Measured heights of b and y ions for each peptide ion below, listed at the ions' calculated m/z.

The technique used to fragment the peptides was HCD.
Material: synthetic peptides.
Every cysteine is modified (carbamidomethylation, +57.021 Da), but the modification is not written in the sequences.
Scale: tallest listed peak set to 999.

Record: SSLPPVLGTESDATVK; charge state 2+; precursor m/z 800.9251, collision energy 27
581.329 10 b(6)
608.825 20 y(12)++
657.351 999 y(13)++
694.413 20 b(7)
713.893 20 y(14)++
907.437 70 y(9)
1020.521 40 y(10)
1216.642 70 y(12)
1313.695 60 y(13)

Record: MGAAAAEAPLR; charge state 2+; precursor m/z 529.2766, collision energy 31
175.119 60 y(1)
189.069 460 b(2)
260.106 749 b(3)
331.143 220 b(4)
364.208 30 y(7)++
385.256 170 y(3)
402.181 100 b(5)
456.293 440 y(4)
473.218 30 b(6)
585.336 519 y(5)
656.373 989 y(6)
727.410 999 y(7)
798.447 599 y(8)
869.484 180 y(9)
926.505 470 y(10)

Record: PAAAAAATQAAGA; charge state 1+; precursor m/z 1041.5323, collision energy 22
240.134 30 b(3)
311.171 50 b(4)
382.208 120 b(5)
417.209 20 y(5)
453.246 290 b(6)
518.257 50 y(6)
524.283 480 b(7)
589.294 60 y(7)
625.330 300 b(8)
660.331 100 y(8)
731.368 50 y(9)
753.389 529 b(9)
802.405 40 y(10)
824.426 859 b(10)
873.442 30 y(11)
895.463 999 b(11)
952.485 290 b(12)

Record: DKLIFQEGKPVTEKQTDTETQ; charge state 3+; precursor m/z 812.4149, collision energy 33
147.076 999 y(1)
244.129 669 b(2)
248.124 759 y(2)
357.213 569 b(3)
377.167 10 y(3)
470.297 270 b(4)
478.214 10 y(4)
617.366 60 b(5)
745.424 30 b(6)
781.389 10 y(14)++
871.478 20 b(15)++
874.467 40 b(7)
922.002 20 b(16)++
931.488 30 b(8)
950.443 30 y(8)
979.515 30 b(17)++
983.474 40 y(17)++
1059.583 60 b(9)
1079.485 10 y(9)
1094.560 20 b(19)++
1180.533 30 y(10)
1376.654 40 y(12)

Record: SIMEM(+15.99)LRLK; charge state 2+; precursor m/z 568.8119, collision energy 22
147.113 130 y(1)
201.123 350 b(2)
260.197 100 y(2)
332.164 70 b(3)
403.234 50 y(6)++
416.298 90 y(3)
439.217 30 b(7)++
461.206 50 b(4)
468.754 999 y(7)++
495.759 20 b(8)++
525.296 70 y(8)++
529.382 90 y(4)
608.242 30 b(5)
676.417 120 y(5)
721.326 10 b(6)
805.460 220 y(6)
877.427 90 b(7)
936.501 420 y(7)
990.511 120 b(8)

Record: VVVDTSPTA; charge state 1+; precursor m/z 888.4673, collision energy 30
191.103 70 y(2)
199.144 330 b(2)
288.155 999 y(3)
298.213 80 b(3)
375.187 250 y(4)
413.239 160 b(4)
514.287 60 b(5)
601.319 90 b(6)

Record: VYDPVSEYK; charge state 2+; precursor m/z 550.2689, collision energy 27
147.113 20 y(1)
263.139 470 b(2)
310.176 70 y(2)
361.690 160 y(6)++
378.166 370 b(3)
419.203 70 y(7)++
439.219 20 y(3)
500.735 20 y(8)++
526.251 100 y(4)
625.319 40 y(5)
722.372 909 y(6)
837.399 999 y(7)
1000.462 240 y(8)

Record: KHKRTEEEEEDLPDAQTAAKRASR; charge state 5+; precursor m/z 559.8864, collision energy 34
175.119 150 y(1)
266.161 50 b(2)
333.188 30 y(3)
344.714 30 y(6)++
380.233 70 y(7)++
424.565 450 y(12)+++
430.757 230 y(8)++
455.249 20 b(7)++
471.220 10 b(11)+++
494.786 190 y(9)++
519.770 70 b(8)++
530.305 739 y(10)++
541.265 10 b(13)+++
584.291 220 b(9)++
587.818 749 y(11)++
636.344 999 y(12)++
648.813 140 b(10)++
692.886 20 y(13)++
706.326 949 b(11)++
762.868 220 b(12)++
780.448 10 b(6)
811.394 10 b(13)++
868.908 20 b(14)++
909.490 20 b(7)
1038.533 10 b(8)
1411.645 20 b(11)

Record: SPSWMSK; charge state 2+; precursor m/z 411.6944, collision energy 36
147.113 320 y(1)
185.092 460 b(2)
234.145 999 y(2)
272.124 60 b(3)
365.185 669 y(3)
368.178 160 y(6)++
458.203 10 b(4)
551.265 230 y(4)
638.297 569 y(5)
735.349 50 y(6)

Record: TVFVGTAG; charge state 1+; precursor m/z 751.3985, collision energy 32
147.076 130 y(2)
201.123 809 b(2)
248.124 60 y(3)
305.146 80 y(4)
348.192 999 b(3)
404.214 100 y(5)
447.260 60 b(4)
504.282 50 b(5)
551.282 60 y(6)

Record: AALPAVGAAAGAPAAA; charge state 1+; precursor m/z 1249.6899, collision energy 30
143.081 11 b(2)
161.092 11 y(2)
232.129 22 y(3)
256.166 88 b(3)
329.182 999 y(4)
353.218 110 b(4)
400.219 88 y(5)
424.255 296 b(5)
457.241 33 y(6)
523.324 483 b(6)
528.278 77 y(7)
580.345 417 b(7)
599.315 99 y(8)
651.382 702 b(8)
670.352 22 y(9)
722.420 670 b(9)
727.373 44 y(10)
793.457 296 b(10)
826.442 22 y(11)
850.478 527 b(11)
921.515 450 b(12)
994.532 121 y(13)
1018.568 33 b(13)
1089.605 33 b(14)
1160.642 22 b(15)

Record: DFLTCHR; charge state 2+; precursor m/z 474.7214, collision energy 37
175.119 360 y(1)
263.103 300 b(2)
287.132 70 y(4)++
312.178 150 y(2)
343.674 50 y(5)++
376.187 10 b(3)
472.209 320 y(3)
573.256 999 y(4)
686.340 629 y(5)

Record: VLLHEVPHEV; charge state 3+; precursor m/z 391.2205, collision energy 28
118.086 40 y(1)
213.160 70 b(2)
247.129 40 y(2)
384.188 140 y(3)
423.709 999 y(7)++
463.303 20 b(4)
480.251 370 y(8)++
481.241 559 y(4)
527.788 40 b(9)++
536.793 340 y(9)++
580.309 100 y(5)
709.352 180 y(6)
846.410 140 y(7)

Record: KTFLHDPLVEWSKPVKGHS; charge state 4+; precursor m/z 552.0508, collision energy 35
106.050 110 y(1)
230.150 27 b(2)
243.109 164 y(2)
300.130 205 y(3)
312.677 315 y(6)++
314.184 151 b(5)++
371.698 575 b(6)++
376.724 68 y(7)++
377.218 27 b(3)
420.224 96 b(7)++
428.225 219 y(4)
476.766 123 b(8)++
488.605 274 y(13)+++
490.302 192 b(4)
513.280 178 y(9)++
526.300 164 b(9)++
527.294 96 y(5)
572.634 96 y(15)+++
577.801 205 y(10)++
590.822 96 b(10)++
610.328 96 y(16)+++
624.346 999 y(6)
627.336 370 y(11)++
659.351 55 y(17)+++
683.878 192 y(12)++
693.034 151 y(18)+++
727.377 27 b(12)++
732.404 534 y(13)++
742.388 246 b(6)
752.441 123 y(7)
789.917 123 y(14)++
839.473 233 y(8)
858.447 68 y(15)++
952.525 68 b(8)
1025.553 110 y(9)
1051.594 27 b(9)
1154.595 82 y(10)
1180.636 68 b(10)
1253.664 41 y(11)